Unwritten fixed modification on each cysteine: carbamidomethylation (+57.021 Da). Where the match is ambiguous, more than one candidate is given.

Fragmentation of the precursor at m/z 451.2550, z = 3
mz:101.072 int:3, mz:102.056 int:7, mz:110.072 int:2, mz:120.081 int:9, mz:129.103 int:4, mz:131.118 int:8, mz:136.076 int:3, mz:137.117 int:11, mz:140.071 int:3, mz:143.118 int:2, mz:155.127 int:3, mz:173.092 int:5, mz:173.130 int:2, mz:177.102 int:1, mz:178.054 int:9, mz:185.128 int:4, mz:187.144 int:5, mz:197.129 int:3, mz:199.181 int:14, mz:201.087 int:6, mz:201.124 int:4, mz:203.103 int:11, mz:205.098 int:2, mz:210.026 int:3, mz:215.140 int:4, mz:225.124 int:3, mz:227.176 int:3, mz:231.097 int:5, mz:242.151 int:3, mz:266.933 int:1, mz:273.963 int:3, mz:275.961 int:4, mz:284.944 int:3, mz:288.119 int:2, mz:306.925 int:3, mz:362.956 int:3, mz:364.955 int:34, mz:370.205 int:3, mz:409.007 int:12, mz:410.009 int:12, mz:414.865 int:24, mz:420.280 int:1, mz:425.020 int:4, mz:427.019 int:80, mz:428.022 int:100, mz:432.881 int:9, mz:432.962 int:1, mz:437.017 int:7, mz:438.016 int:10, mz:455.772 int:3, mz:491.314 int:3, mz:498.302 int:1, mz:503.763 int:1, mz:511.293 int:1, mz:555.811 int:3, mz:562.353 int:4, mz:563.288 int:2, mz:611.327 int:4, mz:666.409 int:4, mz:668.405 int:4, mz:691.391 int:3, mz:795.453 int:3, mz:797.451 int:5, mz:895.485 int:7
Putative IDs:
- IITEGFEAAK(+8.01)EK(+8.01) (moderate)
Peak identities:
102.056 → imm(E)
120.081 → imm(F)
137.117 → y1-H2O
155.127 → y1
199.181 → a2
227.176 → b2
420.280 → y3
491.314 → y4
503.763 → y9-H2O++
562.353 → y5
563.288 → y10++
611.327 → y11-NH3++
691.391 → y6
895.485 → y8

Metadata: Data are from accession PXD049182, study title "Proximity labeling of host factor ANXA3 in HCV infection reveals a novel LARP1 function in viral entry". The sample: organism: Homo sapiens; hepatitis C virus; strain: Huh7.5; material: cell lysate streptavidin pull-down; extract: biotinylated proteins, streptavidin enrichment, in-gel trypsin digest. The proteins underwent trypsin digestion. Instrument: Q Exactive, HCD.